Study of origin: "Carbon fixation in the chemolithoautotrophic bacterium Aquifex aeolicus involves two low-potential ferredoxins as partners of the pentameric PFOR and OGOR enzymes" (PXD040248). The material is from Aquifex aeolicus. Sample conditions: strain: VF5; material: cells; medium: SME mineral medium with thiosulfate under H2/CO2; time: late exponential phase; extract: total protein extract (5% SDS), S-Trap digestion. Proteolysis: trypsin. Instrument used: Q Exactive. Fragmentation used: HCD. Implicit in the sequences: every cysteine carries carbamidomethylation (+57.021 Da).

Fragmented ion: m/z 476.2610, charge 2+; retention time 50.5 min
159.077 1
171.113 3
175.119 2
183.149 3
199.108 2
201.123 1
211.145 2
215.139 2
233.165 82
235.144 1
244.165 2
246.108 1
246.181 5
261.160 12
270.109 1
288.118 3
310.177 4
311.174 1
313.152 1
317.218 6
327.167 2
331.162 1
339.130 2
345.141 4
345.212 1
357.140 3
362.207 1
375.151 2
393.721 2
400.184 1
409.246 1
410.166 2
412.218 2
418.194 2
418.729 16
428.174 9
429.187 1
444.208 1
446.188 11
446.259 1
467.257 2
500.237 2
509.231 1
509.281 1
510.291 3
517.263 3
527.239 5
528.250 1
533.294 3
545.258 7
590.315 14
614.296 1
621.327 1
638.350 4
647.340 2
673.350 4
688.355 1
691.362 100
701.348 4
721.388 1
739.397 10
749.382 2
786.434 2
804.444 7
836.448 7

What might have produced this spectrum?
FITGSEAVK
P(correct): 99%
Could also be: none in contention

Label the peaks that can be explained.
691.362: y(7) | 233.165: a(2) | 590.315: y(6) | 261.160: b(2) | 804.444: y(8) | 317.218: y(3) | 246.181: y(2) | 673.350: y(7)-H2O | 345.141: internal GSEA | 533.294: y(5) | 171.113: internal AV | 288.118: internal SEA | 375.151: internal TGSE | 393.721: y(8)-H2O++ | 215.139: internal IT | 467.257: parent-H2O++ | 786.434: y(8)-H2O | 446.259: y(4) | 159.077: internal TG | 270.109: internal SEA-H2O | 362.207: b(3) | 246.108: internal TGS

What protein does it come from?
Ferredoxin oxidoreductase alpha subunit (forA1, O67254), residues 35 to 43.